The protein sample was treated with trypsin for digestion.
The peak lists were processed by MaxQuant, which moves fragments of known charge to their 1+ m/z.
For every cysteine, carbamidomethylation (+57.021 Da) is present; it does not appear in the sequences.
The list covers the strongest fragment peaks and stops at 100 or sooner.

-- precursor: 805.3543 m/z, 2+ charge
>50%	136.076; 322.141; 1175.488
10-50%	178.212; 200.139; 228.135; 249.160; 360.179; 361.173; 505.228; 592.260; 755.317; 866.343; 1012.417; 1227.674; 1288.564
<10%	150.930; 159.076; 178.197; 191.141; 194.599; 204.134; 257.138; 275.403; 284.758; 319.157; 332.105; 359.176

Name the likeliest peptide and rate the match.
{"TGYLYEQYSGEDGK": "99%"}

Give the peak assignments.
mz,ion
136.076,imm(Y)
159.076,b2
204.134,y2
319.157,y3
322.141,b3
505.228,y5
592.260,y6
755.317,y7
866.343,y8-17
1012.417,y9
1175.488,y10
1288.564,y11